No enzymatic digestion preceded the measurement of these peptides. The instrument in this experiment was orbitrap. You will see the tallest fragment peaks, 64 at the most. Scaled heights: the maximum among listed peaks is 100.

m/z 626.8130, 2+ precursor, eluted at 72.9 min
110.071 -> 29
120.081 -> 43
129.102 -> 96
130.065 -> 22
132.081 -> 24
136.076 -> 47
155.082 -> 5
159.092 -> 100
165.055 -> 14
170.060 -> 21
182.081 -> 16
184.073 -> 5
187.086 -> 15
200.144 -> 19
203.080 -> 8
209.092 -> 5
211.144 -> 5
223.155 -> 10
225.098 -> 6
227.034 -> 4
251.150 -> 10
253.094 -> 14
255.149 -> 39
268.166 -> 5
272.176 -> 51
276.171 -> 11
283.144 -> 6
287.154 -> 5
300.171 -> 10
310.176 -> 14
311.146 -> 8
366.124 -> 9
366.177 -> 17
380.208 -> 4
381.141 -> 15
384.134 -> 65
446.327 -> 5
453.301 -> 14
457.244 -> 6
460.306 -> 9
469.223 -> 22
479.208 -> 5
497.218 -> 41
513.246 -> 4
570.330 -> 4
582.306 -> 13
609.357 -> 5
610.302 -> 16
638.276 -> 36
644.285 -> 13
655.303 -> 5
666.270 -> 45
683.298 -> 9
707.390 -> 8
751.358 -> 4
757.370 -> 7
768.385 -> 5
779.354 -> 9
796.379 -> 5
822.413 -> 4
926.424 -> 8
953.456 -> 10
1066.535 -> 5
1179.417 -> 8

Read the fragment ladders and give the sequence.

The neutral mass calculated from the precursor m/z 626.8130 and charge 2+ is 1251.611 Da.

The y series goes from the C-terminus, and its starting value is water plus a proton (19.018):
y1 182.081: +163.063 = Y
y2 310.176: +128.095 = K
y3 457.244: +147.068 = F
y4 570.330: +113.086 = L/I
y5 707.390: +137.060 = H
y6 822.413: +115.023 = D
y7 953.456: +131.043 = M
y8 1066.535: +113.079 = L/I
Subtracting the last y ion from MH+: 186.08 = W

b ladder (N-terminus first), start = proton (1.007):
b2 300.171: +299.164 = possibly L/I + W (order not shown)
b? 683.298: +383.127 = a stretch that the mass alone does not identify
b? 796.379: +113.081 = L/I
From the last b ion to the whole peptide (MH+, less water): 438.23 = a stretch that the mass alone does not identify

The peptide assignment is WLMDHIFKY, for which the calculated mass is 1251.611 Da. Caveat: nothing in these steps tells L from I.

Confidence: very high
Fragment assignments:
110.071  immonium H
120.081  immonium F
136.076  immonium Y
159.092  immonium W
182.081  y1
272.176  a2
300.171  b2
310.176  y2
366.177  internal-DHI
384.134  internal-MDH
457.244  y3
497.218  internal-LMDH
513.246  internal-DHIF
570.330  y4
655.303  a5
683.298  b5
707.390  y5
768.385  a6
796.379  b6
822.413  y6
953.456  y7
1066.535  y8